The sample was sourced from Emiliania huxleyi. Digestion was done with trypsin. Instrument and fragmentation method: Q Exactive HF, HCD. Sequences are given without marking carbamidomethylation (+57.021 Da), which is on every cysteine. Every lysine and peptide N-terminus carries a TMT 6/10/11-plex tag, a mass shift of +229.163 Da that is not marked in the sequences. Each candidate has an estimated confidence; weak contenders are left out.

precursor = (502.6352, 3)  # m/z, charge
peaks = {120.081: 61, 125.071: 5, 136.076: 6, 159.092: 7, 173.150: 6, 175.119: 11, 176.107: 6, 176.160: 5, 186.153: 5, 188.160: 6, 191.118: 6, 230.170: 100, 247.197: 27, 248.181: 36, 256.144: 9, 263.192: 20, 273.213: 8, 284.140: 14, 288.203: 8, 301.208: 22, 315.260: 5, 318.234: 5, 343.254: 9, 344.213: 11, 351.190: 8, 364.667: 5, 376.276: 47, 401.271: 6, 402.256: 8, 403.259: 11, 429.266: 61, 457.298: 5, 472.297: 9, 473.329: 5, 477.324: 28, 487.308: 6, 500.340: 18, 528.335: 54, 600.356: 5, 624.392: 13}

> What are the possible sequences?
AQVPWAFTK
Match probability: 0.98
Not ruled out: none

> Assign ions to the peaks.
120.081 imm F | 159.092 imm W | 230.170 tag ion | 256.144 int(PW-CO) | 273.213 a1 | 284.140 int(PW) | 301.208 b1 | 376.276 y1 | 401.271 a2 | 429.266 b2 | 477.324 y2 | 500.340 a3 | 528.335 b3 | 624.392 y3